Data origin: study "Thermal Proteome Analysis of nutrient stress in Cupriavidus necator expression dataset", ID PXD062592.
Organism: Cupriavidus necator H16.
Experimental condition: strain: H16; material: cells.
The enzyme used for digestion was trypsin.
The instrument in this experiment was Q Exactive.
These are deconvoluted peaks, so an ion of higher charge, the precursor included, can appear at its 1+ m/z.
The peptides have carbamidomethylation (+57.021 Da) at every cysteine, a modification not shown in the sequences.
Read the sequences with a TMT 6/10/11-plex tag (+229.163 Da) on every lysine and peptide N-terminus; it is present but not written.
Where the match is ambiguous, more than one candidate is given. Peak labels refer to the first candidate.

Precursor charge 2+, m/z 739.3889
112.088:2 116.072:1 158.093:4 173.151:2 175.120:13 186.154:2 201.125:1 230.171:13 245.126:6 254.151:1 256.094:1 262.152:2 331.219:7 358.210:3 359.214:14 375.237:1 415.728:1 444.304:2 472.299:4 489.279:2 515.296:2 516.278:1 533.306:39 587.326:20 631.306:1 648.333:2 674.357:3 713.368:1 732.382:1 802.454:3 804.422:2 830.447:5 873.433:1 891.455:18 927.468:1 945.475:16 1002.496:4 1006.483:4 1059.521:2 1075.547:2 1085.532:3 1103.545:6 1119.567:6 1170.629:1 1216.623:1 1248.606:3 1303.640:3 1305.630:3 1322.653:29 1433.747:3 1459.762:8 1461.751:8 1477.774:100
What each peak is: {"112.088": "imm. R-NH3", "158.093": "y(1)-NH3", "175.120": "y(1)", "201.125": "LS internal", "230.171": "intact tag", "245.126": "y(2)-NH3", "262.152": "y(2)", "331.219": "a(1)", "358.210": "y(3)-NH3", "359.214": "b(1)", "375.237": "y(3)", "444.304": "a(2)", "472.299": "b(2)", "515.296": "y(5)-H2O", "516.278": "y(5)-NH3", "533.306": "y(5)", "587.326": "b(3)", "631.306": "y(6)-NH3", "648.333": "y(6)", "674.357": "b(4)", "713.368": "b(5)-H2O", "802.454": "a(6)", "804.422": "y(8)", "830.447": "b(6)", "891.455": "y(9)", "927.468": "b(7)-H2O", "945.475": "b(7)", "1002.496": "b(8)", "1006.483": "y(10)", "1075.547": "a(9)", "1085.532": "b(9)-H2O", "1103.545": "b(9)", "1119.567": "y(11)", "1216.623": "b(10)", "1477.774": "precursor"}
Peptide: ELDSGVDGTLSR (99%)
PTMs: only the fixed ones | Elemental formula: C58[13C]4H105N16[15N]O24 | Calculated mass: 1476.7623 Da | Precursor mass error: +0.6 ppm | Intensity explained: 81% | Protein: Hypothetical membrane spanning protein (H16_A3188, Q0K6V8) | Protein's organism: Cupriavidus necator | Order taken from the database: G5-V6